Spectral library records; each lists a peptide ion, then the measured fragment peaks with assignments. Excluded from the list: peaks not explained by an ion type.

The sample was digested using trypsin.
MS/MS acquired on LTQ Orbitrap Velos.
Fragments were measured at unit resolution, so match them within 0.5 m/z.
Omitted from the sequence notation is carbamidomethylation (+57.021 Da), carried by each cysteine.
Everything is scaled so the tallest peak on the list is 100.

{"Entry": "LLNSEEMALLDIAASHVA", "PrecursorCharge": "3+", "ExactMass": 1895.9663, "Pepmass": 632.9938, "mz": [855.16,846.10,707.56,743.11,786.54,904.71,555.30,484.28,672.03,413.24,485.27,326.26,1229.59,189.13,783.38,1001.53,836.06,615.24,888.36,1230.59], "intensity": [100.0,39.9,23.4,17.4,13.5,12.7,11.0,11.0,10.2,9.3,4.2,4.2,4.1,3.8,3.6,3.5,3.2,3.0,2.8,2.3], "label": ["b16^2+","b16-18^2+","b13^2+","b14^2+","b15^2+","b17^2+","y6","y5","b12^2+","y4","y5 isotope","y3","b11","y2","y8","b9","y16^2+","b11^2+","b8","b11 isotope"]}
How sure: firm, 99%